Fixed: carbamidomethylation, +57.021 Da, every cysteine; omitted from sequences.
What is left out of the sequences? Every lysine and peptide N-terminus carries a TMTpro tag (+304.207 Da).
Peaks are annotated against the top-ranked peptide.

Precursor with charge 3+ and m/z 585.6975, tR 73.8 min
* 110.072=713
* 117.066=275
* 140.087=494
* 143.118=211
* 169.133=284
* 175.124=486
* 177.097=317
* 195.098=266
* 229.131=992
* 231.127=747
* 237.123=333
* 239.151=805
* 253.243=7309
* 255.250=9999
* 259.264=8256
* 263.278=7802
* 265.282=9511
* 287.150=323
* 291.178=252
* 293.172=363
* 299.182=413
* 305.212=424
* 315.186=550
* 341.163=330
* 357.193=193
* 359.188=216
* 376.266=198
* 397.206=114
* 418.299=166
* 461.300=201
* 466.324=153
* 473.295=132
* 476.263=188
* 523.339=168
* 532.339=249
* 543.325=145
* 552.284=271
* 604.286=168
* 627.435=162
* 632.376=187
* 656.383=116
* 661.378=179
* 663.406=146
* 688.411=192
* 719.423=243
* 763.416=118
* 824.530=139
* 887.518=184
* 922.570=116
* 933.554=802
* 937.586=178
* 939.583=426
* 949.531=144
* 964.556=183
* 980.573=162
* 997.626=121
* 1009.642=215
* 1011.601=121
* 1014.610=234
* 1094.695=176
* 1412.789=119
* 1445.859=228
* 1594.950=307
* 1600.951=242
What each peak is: y7 at 1094.70, b1 +I at 418.30, b2 +N at 532.34, b3 +E at 661.38, whole tag at 305.21
Peptide call: INEPPKPVPR
Certainty: 85%
Also possible: -
Modifications: only the fixed ones
Formula: C68[13C]14H137N17[15N]4O20
Mass error: +0.4 ppm
Backbone bonds with an ion: 3 of 9
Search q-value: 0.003

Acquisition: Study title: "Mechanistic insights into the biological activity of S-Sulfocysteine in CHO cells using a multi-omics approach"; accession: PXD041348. The specimen is from Cricetulus griseus. Experimental condition: run type: fraction series; strain: CHO-K1 GS; material: cells; extract: tryptic peptides, high pH reversed-phase fraction; fraction: fraction 3. The protease here was trypsin. The spectra were recorded on timsTOF Pro.